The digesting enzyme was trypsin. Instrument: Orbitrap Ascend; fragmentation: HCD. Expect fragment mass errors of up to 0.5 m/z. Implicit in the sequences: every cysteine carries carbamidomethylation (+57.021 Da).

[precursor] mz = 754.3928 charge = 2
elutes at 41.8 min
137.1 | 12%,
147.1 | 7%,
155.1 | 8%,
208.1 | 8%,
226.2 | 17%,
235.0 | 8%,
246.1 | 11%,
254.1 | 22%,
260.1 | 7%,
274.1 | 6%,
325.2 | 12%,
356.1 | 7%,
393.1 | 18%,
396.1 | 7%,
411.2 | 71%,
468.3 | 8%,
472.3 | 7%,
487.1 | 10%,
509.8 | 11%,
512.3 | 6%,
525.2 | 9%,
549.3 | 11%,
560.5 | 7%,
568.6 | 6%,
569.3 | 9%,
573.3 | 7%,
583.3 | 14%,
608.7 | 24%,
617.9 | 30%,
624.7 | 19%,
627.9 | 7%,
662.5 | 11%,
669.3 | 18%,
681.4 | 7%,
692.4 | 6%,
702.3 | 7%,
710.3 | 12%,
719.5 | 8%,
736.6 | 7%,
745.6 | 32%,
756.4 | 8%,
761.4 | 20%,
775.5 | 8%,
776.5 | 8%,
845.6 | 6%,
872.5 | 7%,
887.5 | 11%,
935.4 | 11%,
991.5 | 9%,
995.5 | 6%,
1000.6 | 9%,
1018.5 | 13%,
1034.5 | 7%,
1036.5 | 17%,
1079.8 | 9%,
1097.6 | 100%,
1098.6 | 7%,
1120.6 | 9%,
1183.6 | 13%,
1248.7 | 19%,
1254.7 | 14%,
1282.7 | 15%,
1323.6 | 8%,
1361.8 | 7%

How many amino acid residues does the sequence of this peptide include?
A total of 13 residues.

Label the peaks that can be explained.
y1 +K(+8) at 155.1; y2 +A at 226.2; y3 +V at 325.2; y4 +F at 472.3; y5 +T at 573.3; y6 +E at 702.3; y8 +AN at 887.5; y9 +L at 1000.6; y10 +P at 1097.6; y10^2 at 549.3; y11^2 +H at 617.9; b2 +CL at 274.1; b3 +H at 411.2; b6 +PLA at 692.4; b8 +NE at 935.4; b8^2 at 468.3; b9 +T at 1036.5; b10 +F at 1183.6; b11 +V at 1282.7; y1-18 at 137.1; y2-18 at 208.1; b3-18 at 393.1; b9-18 at 1018.5; a2 at 246.1; p-18^2 at 745.6; y10 iso1 at 1098.6

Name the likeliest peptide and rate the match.
CLHPLANETFVAK(+8) - high, 99%

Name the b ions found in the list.
b2, b3, b6, b8, b9, b10 and b11.

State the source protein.
Four and a half LIM domains protein 1 (FHL1, Q13642), residues 71 to 83.

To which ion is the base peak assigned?
Ion y10 is the peak at m/z 1097.6: the last 10 residues (PLANETFVAK), charge 1+.

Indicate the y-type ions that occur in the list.
y1, y2, y3, y4, y5, y6, y8, y9, y10 and y11.